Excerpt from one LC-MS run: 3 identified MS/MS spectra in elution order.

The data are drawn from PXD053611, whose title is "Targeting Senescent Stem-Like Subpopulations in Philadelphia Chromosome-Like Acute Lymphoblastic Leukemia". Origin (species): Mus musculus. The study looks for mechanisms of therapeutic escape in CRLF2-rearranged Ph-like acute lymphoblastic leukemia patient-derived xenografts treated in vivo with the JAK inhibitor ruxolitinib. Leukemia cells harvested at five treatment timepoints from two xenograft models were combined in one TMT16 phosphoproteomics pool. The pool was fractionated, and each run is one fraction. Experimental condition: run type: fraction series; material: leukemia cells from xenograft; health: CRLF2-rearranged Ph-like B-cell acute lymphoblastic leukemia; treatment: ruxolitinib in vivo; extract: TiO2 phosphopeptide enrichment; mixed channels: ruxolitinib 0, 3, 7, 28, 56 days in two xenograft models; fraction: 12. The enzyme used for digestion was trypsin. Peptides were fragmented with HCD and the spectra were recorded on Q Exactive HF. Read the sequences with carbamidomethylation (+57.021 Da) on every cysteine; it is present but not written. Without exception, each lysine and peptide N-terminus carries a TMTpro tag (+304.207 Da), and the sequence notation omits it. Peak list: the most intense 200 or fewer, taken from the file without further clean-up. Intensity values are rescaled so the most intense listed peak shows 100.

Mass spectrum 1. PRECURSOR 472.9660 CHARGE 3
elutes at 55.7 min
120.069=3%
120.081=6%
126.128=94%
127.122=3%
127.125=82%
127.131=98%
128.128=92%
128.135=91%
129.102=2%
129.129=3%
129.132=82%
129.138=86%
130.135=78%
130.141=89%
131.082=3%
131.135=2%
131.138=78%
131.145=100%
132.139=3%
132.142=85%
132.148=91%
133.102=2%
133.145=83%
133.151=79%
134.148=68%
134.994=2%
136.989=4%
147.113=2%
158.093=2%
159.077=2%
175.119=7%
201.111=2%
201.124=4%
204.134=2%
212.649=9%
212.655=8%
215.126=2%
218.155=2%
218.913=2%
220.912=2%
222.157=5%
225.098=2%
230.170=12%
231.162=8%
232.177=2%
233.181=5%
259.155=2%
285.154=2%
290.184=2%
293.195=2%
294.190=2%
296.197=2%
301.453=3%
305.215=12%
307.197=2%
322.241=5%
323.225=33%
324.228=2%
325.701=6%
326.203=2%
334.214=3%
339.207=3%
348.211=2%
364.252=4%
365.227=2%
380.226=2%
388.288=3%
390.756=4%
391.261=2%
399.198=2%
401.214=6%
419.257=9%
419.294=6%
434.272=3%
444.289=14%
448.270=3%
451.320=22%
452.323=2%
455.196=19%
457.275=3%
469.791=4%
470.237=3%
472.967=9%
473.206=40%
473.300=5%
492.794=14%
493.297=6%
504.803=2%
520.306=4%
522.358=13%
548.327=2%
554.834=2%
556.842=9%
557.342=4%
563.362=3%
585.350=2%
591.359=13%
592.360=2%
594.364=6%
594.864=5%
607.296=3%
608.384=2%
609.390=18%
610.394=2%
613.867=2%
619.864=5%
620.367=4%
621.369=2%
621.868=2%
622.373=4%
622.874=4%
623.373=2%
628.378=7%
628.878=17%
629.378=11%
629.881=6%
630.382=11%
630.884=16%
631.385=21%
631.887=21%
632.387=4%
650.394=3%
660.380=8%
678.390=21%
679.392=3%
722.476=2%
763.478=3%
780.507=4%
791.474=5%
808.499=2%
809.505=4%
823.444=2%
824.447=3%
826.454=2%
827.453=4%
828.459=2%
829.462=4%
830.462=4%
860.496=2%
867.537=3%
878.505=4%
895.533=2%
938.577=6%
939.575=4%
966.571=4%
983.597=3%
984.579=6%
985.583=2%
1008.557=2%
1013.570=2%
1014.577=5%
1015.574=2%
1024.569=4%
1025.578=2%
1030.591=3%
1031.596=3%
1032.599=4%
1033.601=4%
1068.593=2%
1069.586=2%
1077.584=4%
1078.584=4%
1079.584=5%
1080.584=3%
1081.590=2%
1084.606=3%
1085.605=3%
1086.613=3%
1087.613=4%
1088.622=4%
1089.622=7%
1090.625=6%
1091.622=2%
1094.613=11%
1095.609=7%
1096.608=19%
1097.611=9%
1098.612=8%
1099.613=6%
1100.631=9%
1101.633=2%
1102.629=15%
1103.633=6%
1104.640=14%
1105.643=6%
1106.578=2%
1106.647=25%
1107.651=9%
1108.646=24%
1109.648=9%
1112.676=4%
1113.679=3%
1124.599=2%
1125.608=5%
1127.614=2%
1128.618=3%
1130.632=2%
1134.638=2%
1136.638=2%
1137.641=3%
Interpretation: RFSLSAK
Probability: 98%
PTMs: only the fixed ones
Protein: Protein polybromo-1 (Pbrm1, Q8BSQ9)
Position in protein: 1276-1282
Protein's organism: Mus musculus
Measured neutral mass: 1415.876 Da
Fragment annotation: 451.32 -> y1; 522.36 -> y2; 609.39 -> y3; 722.48 -> y4; 809.51 -> y5; 231.16 -> b1^2+; 608.38 -> b2; 348.21 -> b3^2+; 808.50 -> b4; 895.53 -> b5; 448.27 -> b5^2+; 966.57 -> b6; 591.36 -> b2-NH3; 678.39 -> b3-NH3; 339.21 -> b3-H2O^2+; 791.47 -> b4-NH3; 878.51 -> b5-NH3; 780.51 -> a4; 867.54 -> a5; 938.58 -> a6; 472.97 -> parent^3+; 120.08 -> imm F; 305.22 -> tag ion; 126.13 -> tag reporter; 127.12 -> tag reporter; 127.13 -> tag reporter; 127.13 -> tag reporter; 128.13 -> tag reporter; 128.14 -> tag reporter; 129.13 -> tag reporter; 129.13 -> tag reporter; 129.14 -> tag reporter; 130.14 -> tag reporter; 130.14 -> tag reporter; 131.14 -> tag reporter; 131.14 -> tag reporter; 131.15 -> tag reporter; 132.14 -> tag reporter; 132.14 -> tag reporter; 132.15 -> tag reporter; 133.15 -> tag reporter; 133.15 -> tag reporter; 134.15 -> tag reporter; 452.32 -> y1 13C; 473.30 -> parent^3+ 13C; 592.36 -> b2-NH3 13C; 610.39 -> y3 13C; 679.39 -> b3-NH3 13C; 939.58 -> a6 13C

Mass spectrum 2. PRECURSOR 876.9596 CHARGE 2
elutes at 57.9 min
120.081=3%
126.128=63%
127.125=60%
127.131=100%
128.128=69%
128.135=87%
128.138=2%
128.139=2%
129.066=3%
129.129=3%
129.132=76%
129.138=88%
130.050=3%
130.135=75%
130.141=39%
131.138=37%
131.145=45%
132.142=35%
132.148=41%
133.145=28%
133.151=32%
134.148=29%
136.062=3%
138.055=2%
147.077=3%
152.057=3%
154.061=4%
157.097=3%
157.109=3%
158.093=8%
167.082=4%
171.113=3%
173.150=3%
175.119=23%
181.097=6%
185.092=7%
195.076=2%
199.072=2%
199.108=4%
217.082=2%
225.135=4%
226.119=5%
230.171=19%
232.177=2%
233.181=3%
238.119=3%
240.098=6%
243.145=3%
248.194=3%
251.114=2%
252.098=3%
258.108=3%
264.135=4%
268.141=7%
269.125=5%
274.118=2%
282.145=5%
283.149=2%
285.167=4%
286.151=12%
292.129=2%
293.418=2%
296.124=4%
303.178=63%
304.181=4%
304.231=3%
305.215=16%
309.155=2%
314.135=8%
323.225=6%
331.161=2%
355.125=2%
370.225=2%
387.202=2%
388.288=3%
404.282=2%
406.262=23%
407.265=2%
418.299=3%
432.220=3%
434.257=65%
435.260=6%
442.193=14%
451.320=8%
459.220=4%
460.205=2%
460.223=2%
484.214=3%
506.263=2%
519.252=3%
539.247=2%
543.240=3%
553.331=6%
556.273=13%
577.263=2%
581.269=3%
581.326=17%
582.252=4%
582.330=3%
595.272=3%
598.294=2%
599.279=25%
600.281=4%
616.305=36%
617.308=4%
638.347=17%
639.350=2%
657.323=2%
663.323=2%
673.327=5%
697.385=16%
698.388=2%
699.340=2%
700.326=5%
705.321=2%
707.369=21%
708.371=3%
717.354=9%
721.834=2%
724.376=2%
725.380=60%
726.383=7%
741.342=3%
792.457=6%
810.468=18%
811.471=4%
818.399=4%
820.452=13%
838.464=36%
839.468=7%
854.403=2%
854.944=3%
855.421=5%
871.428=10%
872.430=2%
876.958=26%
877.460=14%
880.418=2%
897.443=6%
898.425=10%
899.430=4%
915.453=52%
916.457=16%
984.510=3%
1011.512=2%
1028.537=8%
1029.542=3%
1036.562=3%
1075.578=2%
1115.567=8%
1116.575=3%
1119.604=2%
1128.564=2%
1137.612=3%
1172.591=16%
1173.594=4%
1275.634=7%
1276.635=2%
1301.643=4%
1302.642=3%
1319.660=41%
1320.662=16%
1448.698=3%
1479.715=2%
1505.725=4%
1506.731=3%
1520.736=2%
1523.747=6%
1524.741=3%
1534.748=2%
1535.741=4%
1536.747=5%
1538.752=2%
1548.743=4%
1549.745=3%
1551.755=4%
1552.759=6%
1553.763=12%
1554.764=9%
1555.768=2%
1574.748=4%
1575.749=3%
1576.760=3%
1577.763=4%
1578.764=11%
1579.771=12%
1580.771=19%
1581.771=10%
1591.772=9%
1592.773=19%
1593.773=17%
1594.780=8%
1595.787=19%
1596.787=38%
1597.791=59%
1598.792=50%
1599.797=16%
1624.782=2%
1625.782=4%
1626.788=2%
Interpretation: EFGSLPTTPSEQR
Probability: 99%
PTMs: only the fixed ones
Protein: Syntaxin-7 (Stx7, O70439)
Position in protein: 72-84
Protein's organism: Mus musculus
Measured neutral mass: 1751.905 Da
Fragment annotation: 175.12 -> y1; 303.18 -> y2; 432.22 -> y3; 519.25 -> y4; 616.31 -> y5; 717.35 -> y6; 818.40 -> y7; 915.45 -> y8; 1028.54 -> y9; 1115.57 -> y10; 1172.59 -> y11; 1319.66 -> y12; 434.26 -> b1; 581.33 -> b2; 638.35 -> b3; 725.38 -> b4; 838.46 -> b5; 1036.56 -> b7; 1137.61 -> b8; 157.11 -> y1-H2O; 158.09 -> y1-NH3; 285.17 -> y2-H2O; 286.15 -> y2-NH3; 598.29 -> y5-H2O; 599.28 -> y5-NH3; 699.34 -> y6-H2O; 700.33 -> y6-NH3; 897.44 -> y8-H2O; 898.43 -> y8-NH3; 1011.51 -> y9-NH3; 506.26 -> y9-NH3^2+; 1301.64 -> y12-H2O; 707.37 -> b4-H2O; 820.45 -> b5-H2O; 1119.60 -> b8-H2O; 406.26 -> a1; 553.33 -> a2; 697.39 -> a4; 810.47 -> a5; 876.96 -> parent^2+; 157.10 -> int(PS-CO); 167.08 -> int(PS-H2O); 171.11 -> int(PT-CO); 181.10 -> int(PT-H2O); 185.09 -> int(PS); 199.07 -> int(SE-H2O); 199.11 -> int(PT); 217.08 -> int(SE); 240.10 -> int(EQ-H2O); 258.11 -> int(EQ); 274.12 -> int(FGS-H2O); 292.13 -> int(FGS); 296.12 -> int(PSE-H2O); 314.14 -> int(PSE); 442.19 -> int(PSEQ); 120.08 -> imm F; 305.22 -> tag ion; 126.13 -> tag reporter; 127.13 -> tag reporter; 127.13 -> tag reporter; 128.13 -> tag reporter; 128.14 -> tag reporter; 128.14 -> tag reporter; 128.14 -> tag reporter; 129.13 -> tag reporter; 129.13 -> tag reporter; 129.14 -> tag reporter; 130.14 -> tag reporter; 130.14 -> tag reporter; 131.14 -> tag reporter; 131.15 -> tag reporter; 132.14 -> tag reporter; 132.15 -> tag reporter; 133.15 -> tag reporter; 133.15 -> tag reporter; 134.15 -> tag reporter; 304.18 -> y2 13C; 407.27 -> a1 13C; 435.26 -> b1 13C; 582.33 -> b2 13C; 600.28 -> y5-NH3 13C; 617.31 -> y5 13C; 639.35 -> b3 13C; 698.39 -> a4 13C; 708.37 -> b4-H2O 13C; 726.38 -> b4 13C; 811.47 -> a5 13C; 839.47 -> b5 13C; 877.46 -> parent^2+ 13C; 899.43 -> y8-NH3 13C; 916.46 -> y8 13C; 1029.54 -> y9 13C; 1116.58 -> y10 13C; 1173.59 -> y11 13C; 1302.64 -> y12-H2O 13C; 1320.66 -> y12 13C

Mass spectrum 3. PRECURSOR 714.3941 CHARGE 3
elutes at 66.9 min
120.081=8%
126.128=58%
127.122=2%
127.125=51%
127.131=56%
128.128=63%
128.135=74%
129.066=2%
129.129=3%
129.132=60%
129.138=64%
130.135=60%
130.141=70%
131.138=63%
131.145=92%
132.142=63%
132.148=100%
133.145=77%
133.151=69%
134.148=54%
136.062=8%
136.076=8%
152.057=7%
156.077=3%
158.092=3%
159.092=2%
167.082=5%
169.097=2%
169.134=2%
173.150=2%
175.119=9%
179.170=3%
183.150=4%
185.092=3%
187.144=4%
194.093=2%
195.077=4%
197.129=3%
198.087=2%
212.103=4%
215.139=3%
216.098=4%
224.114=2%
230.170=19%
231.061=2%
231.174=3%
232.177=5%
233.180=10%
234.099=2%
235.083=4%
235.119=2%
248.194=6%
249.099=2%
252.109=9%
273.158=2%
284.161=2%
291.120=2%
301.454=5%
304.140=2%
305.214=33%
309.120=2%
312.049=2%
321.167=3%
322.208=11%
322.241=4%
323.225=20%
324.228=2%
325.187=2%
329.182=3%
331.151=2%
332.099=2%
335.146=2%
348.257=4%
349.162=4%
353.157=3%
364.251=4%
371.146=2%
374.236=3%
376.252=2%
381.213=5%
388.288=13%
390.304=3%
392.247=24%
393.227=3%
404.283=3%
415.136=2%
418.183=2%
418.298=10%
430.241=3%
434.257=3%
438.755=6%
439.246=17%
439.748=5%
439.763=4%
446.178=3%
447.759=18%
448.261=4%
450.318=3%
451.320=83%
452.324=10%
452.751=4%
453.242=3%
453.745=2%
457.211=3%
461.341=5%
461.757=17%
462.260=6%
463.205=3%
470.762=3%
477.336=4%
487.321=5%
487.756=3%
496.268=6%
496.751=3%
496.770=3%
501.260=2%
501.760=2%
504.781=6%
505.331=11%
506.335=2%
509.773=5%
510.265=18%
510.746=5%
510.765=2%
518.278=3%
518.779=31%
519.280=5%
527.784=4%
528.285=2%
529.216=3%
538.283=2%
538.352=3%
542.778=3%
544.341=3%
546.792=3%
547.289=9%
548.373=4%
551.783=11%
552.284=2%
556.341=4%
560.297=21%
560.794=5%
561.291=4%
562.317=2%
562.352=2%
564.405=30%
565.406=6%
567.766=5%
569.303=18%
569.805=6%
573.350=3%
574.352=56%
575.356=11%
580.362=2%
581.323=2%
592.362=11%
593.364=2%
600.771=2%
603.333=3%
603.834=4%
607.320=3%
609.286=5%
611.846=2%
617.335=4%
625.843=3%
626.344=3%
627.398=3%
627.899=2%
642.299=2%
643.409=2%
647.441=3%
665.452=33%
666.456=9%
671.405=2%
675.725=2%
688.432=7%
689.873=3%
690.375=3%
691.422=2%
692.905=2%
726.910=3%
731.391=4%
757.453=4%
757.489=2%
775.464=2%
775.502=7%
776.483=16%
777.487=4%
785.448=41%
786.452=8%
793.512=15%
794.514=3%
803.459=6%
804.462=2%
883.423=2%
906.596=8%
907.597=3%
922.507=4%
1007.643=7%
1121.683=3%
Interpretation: SLS[Phospho]PNHNTLQTLK
Probability: 99%
PTMs: phosphorylation on S3
Protein: E3 ubiquitin-protein ligase MYCBP2 (Mycbp2, Q7TPH6)
Position in protein: 2859-2871
Protein's organism: Mus musculus
Measured neutral mass: 2140.160 Da
Fragment annotation: 451.32 -> y1; 564.41 -> y2; 665.45 -> y3; 793.51 -> y4; 906.60 -> y5; 1007.64 -> y6; 1121.68 -> y7; 392.25 -> b1; 505.33 -> b2; 883.42 -> b5; 510.75 -> b6^2+; 567.77 -> b7^2+; 647.44 -> y3-H2O; 775.50 -> y4-H2O; 776.48 -> y4-NH3; 726.91 -> y10-NH3^2+; 487.32 -> b2-H2O; 574.35 -> b3-H3PO4; 671.41 -> b4-H3PO4; 785.45 -> b5-H3PO4; 922.51 -> b6-H3PO4; 461.76 -> b6-H3PO4^2+; 518.78 -> b7-H3PO4^2+; 569.30 -> b8-H3PO4^2+; 609.29 -> b8-H2O^2+; 625.84 -> b9-H3PO4^2+; 689.87 -> b10-H3PO4^2+; 364.25 -> a1; 477.34 -> a2; 187.14 -> int(TL-CO); 197.13 -> int(TL-H2O); 198.09 -> int(NT-H2O); 212.10 -> int(PN); 215.14 -> int(TL); 216.10 -> int(NT); 224.11 -> int(NH-CO); 252.11 -> int(NH); 329.18 -> int(NTL); 335.15 -> int(HNT-H2O); 349.16 -> int(PNH); 353.16 -> int(HNT); 463.21 -> int(PNHN); 305.21 -> tag ion; 126.13 -> tag reporter; 127.12 -> tag reporter; 127.13 -> tag reporter; 127.13 -> tag reporter; 128.13 -> tag reporter; 128.14 -> tag reporter; 129.13 -> tag reporter; 129.13 -> tag reporter; 129.14 -> tag reporter; 130.14 -> tag reporter; 130.14 -> tag reporter; 131.14 -> tag reporter; 131.15 -> tag reporter; 132.14 -> tag reporter; 132.15 -> tag reporter; 133.15 -> tag reporter; 133.15 -> tag reporter; 134.15 -> tag reporter; 452.32 -> y1 13C; 462.26 -> b6-H3PO4^2+ 13C; 506.34 -> b2 13C; 519.28 -> b7-H3PO4^2+ 13C; 565.41 -> y2 13C; 569.81 -> b8-H3PO4^2+ 13C; 575.36 -> b3-H3PO4 13C; 626.34 -> b9-H3PO4^2+ 13C; 666.46 -> y3 13C; 690.38 -> b10-H3PO4^2+ 13C; 777.49 -> y4-NH3 13C; 786.45 -> b5-H3PO4 13C; 794.51 -> y4 13C; 907.60 -> y5 13C